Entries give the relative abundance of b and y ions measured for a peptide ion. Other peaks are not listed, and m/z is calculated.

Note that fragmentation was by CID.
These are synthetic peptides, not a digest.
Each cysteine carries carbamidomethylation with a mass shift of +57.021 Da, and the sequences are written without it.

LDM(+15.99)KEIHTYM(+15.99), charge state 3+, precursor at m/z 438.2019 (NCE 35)
984.482 0.01 "b8+"
937.445 0.01 "y7+"
883.434 0.01 "b7+"
809.350 0.01 "y6+"
746.375 0.01 "b6+"
680.307 0.01 "y5+"
633.291 0.06 "b5+"
600.257 0.70 "y9++"
574.276 1.00 "b9++"
567.223 0.05 "y4+"
542.744 0.53 "y8++"
504.249 0.03 "b4+"
492.745 0.13 "b8++"
469.226 0.04 "y7++"
442.221 0.01 "b7++"
430.164 0.43 "y3+"
405.179 0.05 "y6++"
376.154 0.06 "b3+"
373.691 0.13 "b6++"
340.657 0.02 "y5++"
329.117 0.06 "y2+"
317.149 0.03 "b5++"
284.115 0.02 "y4++"
229.118 0.12 "b2+"
166.053 0.17 "y1+"

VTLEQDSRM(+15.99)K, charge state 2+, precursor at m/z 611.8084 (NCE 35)
1123.541 0.01 "y9+"
1076.504 0.27 "b9+"
1022.494 0.25 "y8+"
929.469 0.22 "b8+"
909.409 0.25 "y7+"
780.367 0.61 "y6+"
686.336 0.25 "b6+"
652.308 0.47 "y5+"
571.309 0.73 "b5+"
562.274 0.90 "y9++"
537.281 0.71 "y4+"
511.750 1.00 "y8++"
455.208 0.22 "y7++"
450.249 0.07 "y3+"
443.250 0.26 "b4+"
390.687 0.05 "y6++"
314.207 0.02 "b3+"
294.148 0.08 "y2+"
201.123 0.06 "b2+"

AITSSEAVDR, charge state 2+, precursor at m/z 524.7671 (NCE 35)
874.415 0.04 "b9+"
864.406 1.00 "y8+"
763.358 0.27 "y7+"
759.388 0.09 "b8+"
676.326 0.18 "y6+"
660.320 0.08 "b7+"
589.294 0.25 "y5+"
589.283 0.25 "b6+"
489.249 0.02 "y9++"
460.251 0.23 "y4+"
460.240 0.23 "b5+"
432.707 0.32 "y8++"
389.214 0.11 "y3+"
373.208 0.02 "b4+"
290.146 0.14 "y2+"
286.176 0.14 "b3+"
185.128 0.18 "b2+"
175.119 0.03 "y1+"

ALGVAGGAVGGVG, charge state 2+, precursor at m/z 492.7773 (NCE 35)
913.510 0.01 "y12+"
909.515 0.05 "b12+"
810.447 0.98 "b11+"
800.426 0.09 "y11+"
753.425 0.20 "b10+"
743.405 0.01 "y10+"
696.404 1.00 "b9+"
644.336 0.45 "y9+"
597.336 0.28 "b8+"
573.299 0.35 "y8+"
526.298 0.06 "b7+"
516.278 0.32 "y7+"
469.277 0.13 "b6+"
459.256 0.07 "y6+"
412.255 0.35 "b5+"
388.219 0.21 "y5+"
341.218 0.33 "b4+"
289.151 0.41 "y4+"
242.150 0.03 "b3+"
232.129 0.06 "y3+"
185.128 0.06 "b2+"
175.108 0.08 "y2+"

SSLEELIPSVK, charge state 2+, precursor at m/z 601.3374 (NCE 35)
1114.635 0.01 "y10+"
1055.562 0.04 "b10+"
1027.603 0.02 "y9+"
956.494 0.01 "b9+"
914.519 0.13 "y8+"
869.461 0.02 "b8+"
785.477 0.17 "y7+"
772.409 0.67 "b7+"
659.325 0.22 "b6+"
656.434 0.14 "y6+"
546.241 0.07 "b5+"
543.350 0.28 "y5+"
514.305 0.13 "y9++"
457.763 0.01 "y8++"
430.266 1.00 "y4+"
417.198 0.05 "b4+"
393.242 0.01 "y7++"
333.213 0.02 "y3+"
288.155 0.01 "b3+"
246.181 0.01 "y2+"
175.071 0.01 "b2+"

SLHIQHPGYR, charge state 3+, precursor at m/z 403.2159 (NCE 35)
870.458 0.01 "y7+"
757.374 0.06 "y6+"
716.384 0.18 "b6+"
629.315 0.08 "y5+"
579.325 0.06 "b5+"
517.264 0.03 "b9++"
492.257 0.48 "y4+"
451.266 0.04 "b4+"
435.733 0.24 "y7++"
407.222 0.02 "b7++"
395.204 0.20 "y3+"
379.191 0.09 "y6++"
358.696 0.16 "b6++"
338.182 0.17 "y2+"
315.161 0.06 "y5++"
290.166 0.01 "b5++"
246.632 1.00 "y4++"
226.137 0.01 "b4++"
201.123 0.06 "b2+"
175.119 0.02 "y1+"
169.595 0.01 "y2++"

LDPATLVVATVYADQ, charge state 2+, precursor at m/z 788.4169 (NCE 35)
1462.742 0.01 "y14+"
1429.757 0.03 "b14+"
1347.715 0.01 "y13+"
1314.730 0.04 "b13+"
1250.663 0.01 "y12+"
1243.693 0.06 "b12+"
1179.626 0.03 "y11+"
1080.630 0.16 "b11+"
1078.578 0.07 "y10+"
981.562 0.19 "b10+"
965.494 0.25 "y9+"
880.514 0.53 "b9+"
866.425 0.77 "y8+"
809.477 0.83 "b8+"
767.357 1.00 "y7+"
710.408 0.77 "b7+"
696.320 0.58 "y6+"
611.340 0.19 "b6+"
595.272 0.24 "y5+"
498.256 0.05 "b5+"
496.204 0.33 "y4+"
397.208 0.02 "b4+"
333.140 0.03 "y3+"
326.171 0.01 "b3+"
262.103 0.05 "y2+"

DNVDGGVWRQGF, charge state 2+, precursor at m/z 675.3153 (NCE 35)
1234.596 0.01 "y11+"
1184.544 0.03 "b11+"
1127.523 0.15 "b10+"
1120.553 0.07 "y10+"
1021.485 0.56 "y9+"
999.464 0.58 "b9+"
906.458 0.34 "y8+"
849.437 0.17 "y7+"
843.363 0.28 "b8+"
792.415 0.16 "y6+"
693.347 0.99 "y5+"
657.284 0.68 "b7+"
617.802 0.37 "y11++"
592.776 1.00 "b11++"
564.265 0.26 "b10++"
560.780 0.18 "y10++"
558.215 0.09 "b6+"
511.246 0.03 "y9++"
507.267 0.68 "y4+"
501.194 0.08 "b5+"
500.236 0.21 "b9++"
444.173 0.14 "b4+"
425.222 0.01 "y7++"
351.166 0.13 "y3+"
329.146 0.12 "b3+"
230.077 0.16 "b2+"
223.108 0.04 "y2+"

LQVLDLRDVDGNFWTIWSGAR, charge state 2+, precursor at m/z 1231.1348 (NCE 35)
1892.940 0.01 "y16+"
1885.981 0.02 "b16+"
1779.856 0.01 "y15+"
1772.897 0.01 "b15+"
1671.849 0.01 "b14+"
1623.755 0.05 "y14+"
1508.728 0.09 "y13+"
1485.770 0.01 "b13+"
1409.660 0.04 "y12+"
1338.701 0.02 "b12+"
1294.633 1.00 "y11+"
1237.611 0.01 "y10+"
1224.658 0.01 "b11+"
1174.593 0.01 "y20++"
1167.637 0.91 "b10+"
1123.568 0.03 "y9+"
1110.563 0.02 "y19++"
1108.560 0.01 "b19++"
1052.610 0.02 "b9+"
1036.534 0.01 "b17++"
1004.487 0.03 "y17++"
976.500 0.03 "y8+"
953.541 0.10 "b8+"
946.974 0.88 "y16++"
943.494 0.01 "b16++"
890.432 0.02 "y15++"
886.952 0.01 "b15++"
838.515 0.02 "b7+"
836.428 0.01 "b14++"
812.381 0.01 "y14++"
790.421 0.02 "y7+"
743.388 0.01 "b13++"
705.333 0.01 "y12++"
689.373 0.02 "y6+"
682.413 0.01 "b6+"
669.854 0.01 "b12++"
619.309 0.01 "y10++"
584.322 0.01 "b10++"
576.289 0.03 "y5+"
569.329 0.01 "b5+"
454.302 0.01 "b4+"
390.210 0.01 "y4+"

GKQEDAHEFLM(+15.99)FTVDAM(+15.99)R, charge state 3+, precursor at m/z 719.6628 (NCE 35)
1649.763 0.01 "b14+"
1550.694 0.01 "b13+"
1449.647 0.01 "b12+"
1391.633 0.03 "y11+"
1302.578 0.02 "b11+"
1262.591 0.04 "y10+"
1155.543 0.16 "b10+"
1115.522 0.13 "y9+"
1042.459 0.15 "b9+"
1002.438 0.34 "y8+"
991.935 0.11 "b17++"
986.432 0.54 "y16++"
922.403 0.29 "y15++"
918.417 0.09 "b16++"
895.390 0.12 "b8+"
882.898 0.46 "b15++"
857.882 0.22 "y14++"
855.403 0.76 "y7+"
825.385 0.41 "b14++"
800.368 0.44 "y13++"
775.851 0.72 "b13++"
766.348 0.33 "b7+"
764.850 0.15 "y12++"
725.327 0.07 "b12++"
708.334 0.91 "y6+"
696.320 0.14 "y11++"
651.793 1.00 "b11++"
631.799 0.11 "y10++"
629.289 0.12 "b6+"
607.287 0.57 "y5+"
578.275 0.36 "b10++"
558.265 0.30 "y9++"
558.252 0.30 "b5+"
521.733 0.22 "b9++"
508.218 0.41 "y4+"
501.723 0.12 "y8++"
448.199 0.10 "b8++"
443.225 0.04 "b4+"
428.205 0.03 "y7++"
393.191 0.26 "y3+"
383.678 0.02 "b7++"
354.671 0.02 "y6++"
322.154 0.03 "y2+"
315.148 0.02 "b6++"
314.182 0.04 "b3+"
304.147 0.01 "y5++"
254.613 0.01 "y4++"
222.116 0.01 "b4++"

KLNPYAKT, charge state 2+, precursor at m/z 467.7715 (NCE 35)
815.477 0.41 "b7+"
806.441 0.37 "y7+"
693.357 0.37 "y6+"
687.382 1.00 "b6+"
616.345 0.17 "b5+"
579.314 0.31 "y5+"
482.261 0.01 "y4+"
453.282 0.23 "b4+"
408.242 0.41 "b7++"
403.724 0.04 "y7++"
356.229 0.25 "b3+"
344.195 0.02 "b6++"
319.198 0.05 "y3+"
308.676 0.03 "b5++"
290.160 0.01 "y5++"
248.160 0.08 "y2+"
242.186 0.10 "b2+"
227.145 0.07 "b4++"

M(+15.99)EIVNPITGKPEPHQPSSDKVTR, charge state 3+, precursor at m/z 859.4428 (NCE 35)
1559.789 0.01 "b14+"
1477.739 0.03 "y13+"
1325.677 0.07 "b12+"
1251.644 0.06 "y11+"
1215.143 0.04 "y22++"
1196.634 0.05 "b11+"
1150.621 0.20 "y21++"
1101.547 0.05 "b20++"
1099.582 0.06 "b10+"
1094.079 0.49 "y20++"
1044.545 0.82 "y19++"
1017.532 0.04 "y9+"
987.524 1.00 "y18++"
971.487 0.01 "b9+"
938.997 0.36 "y17++"
936.470 0.01 "b17++"
914.465 0.02 "b8+"
889.474 0.25 "y8+"
882.455 0.06 "y16++"
844.427 0.67 "b15++"
831.932 0.40 "y15++"
813.417 0.36 "b7+"
803.421 0.35 "y14++"
792.421 0.18 "y7+"
780.398 0.09 "b14++"
739.373 0.17 "y13++"
705.389 0.09 "y6+"
700.333 0.06 "b6+"
663.342 0.05 "b12++"
626.326 0.17 "y11++"
618.357 0.07 "y5+"
603.281 0.04 "b5+"
550.294 0.03 "b10++"
509.270 0.05 "y9++"
503.330 0.12 "y4+"
489.238 0.10 "b4+"
445.241 0.02 "y8++"
390.169 0.20 "b3+"
353.198 0.03 "y6++"
277.085 0.07 "b2+"
276.167 0.02 "y2+"
252.169 0.02 "y4++"